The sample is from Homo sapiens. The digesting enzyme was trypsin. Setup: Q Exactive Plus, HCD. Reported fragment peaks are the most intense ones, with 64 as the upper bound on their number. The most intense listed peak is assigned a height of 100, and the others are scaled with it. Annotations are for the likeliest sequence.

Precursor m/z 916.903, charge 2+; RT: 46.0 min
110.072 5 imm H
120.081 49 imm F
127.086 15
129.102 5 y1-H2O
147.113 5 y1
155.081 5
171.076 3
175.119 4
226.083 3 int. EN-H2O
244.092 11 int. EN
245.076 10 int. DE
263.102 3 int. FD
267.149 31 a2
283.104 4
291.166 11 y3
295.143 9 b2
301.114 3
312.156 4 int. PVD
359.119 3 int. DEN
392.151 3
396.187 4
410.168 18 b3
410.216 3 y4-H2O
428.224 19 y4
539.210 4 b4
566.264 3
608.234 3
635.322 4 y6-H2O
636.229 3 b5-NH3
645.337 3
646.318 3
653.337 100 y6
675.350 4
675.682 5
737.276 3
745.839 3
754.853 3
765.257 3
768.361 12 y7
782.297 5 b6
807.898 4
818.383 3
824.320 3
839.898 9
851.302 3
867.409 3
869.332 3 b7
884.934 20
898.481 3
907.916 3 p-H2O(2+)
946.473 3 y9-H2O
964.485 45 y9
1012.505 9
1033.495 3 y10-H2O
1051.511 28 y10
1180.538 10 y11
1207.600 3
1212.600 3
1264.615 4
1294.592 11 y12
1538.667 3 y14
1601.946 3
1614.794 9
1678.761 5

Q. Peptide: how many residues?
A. Its length is 16 residues.

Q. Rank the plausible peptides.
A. FFDENESPVDPQHGSK
Assignment confidence: 0.90

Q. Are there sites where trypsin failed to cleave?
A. None.

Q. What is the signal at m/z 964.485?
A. You are looking at y9 at m/z 964.485, which corresponds to the last 9 residues (PVDPQHGSK), charge 1+.